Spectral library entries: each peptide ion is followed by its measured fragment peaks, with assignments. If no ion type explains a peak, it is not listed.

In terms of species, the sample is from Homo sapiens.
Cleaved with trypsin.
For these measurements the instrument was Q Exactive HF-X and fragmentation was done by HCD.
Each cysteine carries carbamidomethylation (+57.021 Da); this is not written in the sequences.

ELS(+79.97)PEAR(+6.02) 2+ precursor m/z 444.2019
215.139; 51 a2 / 225.124; 33 b2-18 / 239.639; 36 y4^2 / 252.176; 99 y2
274.150; 40 y5-98^2 / 330.692; 19 y6-98^2 / 363.204; 100 y3-18 / 381.219; 84 y3
395.211; 34 precursor-98^2 / 478.272; 90 y4 / 547.292; 59 y5-98
Estimated confidence: 99%

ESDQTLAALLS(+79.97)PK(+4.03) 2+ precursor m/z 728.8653
227.176; 38 internal LL / 244.093; 26 internal DQ / 248.191; 31 y2 / 314.098; 30 b3-18
317.212; 18 y3-98 / 331.125; 32 internal SDQ / 415.191; 24 y3 / 430.296; 38 y4-98
442.157; 14 b4-18 / 543.207; 36 b5-18 / 543.380; 21 y5-98 / 561.216; 10 b5
614.418; 44 y6-98 / 641.357; 20 y5 / 685.456; 100 y7-98 / 712.396; 45 y6
783.431; 81 y7 / 798.539; 64 y8-98 / 896.519; 54 y8 / 899.592; 56 y9-98
997.564; 49 y9 / 1108.604; 10 y10-17 / 1142.677; 13 y11-98
Estimated confidence: 99%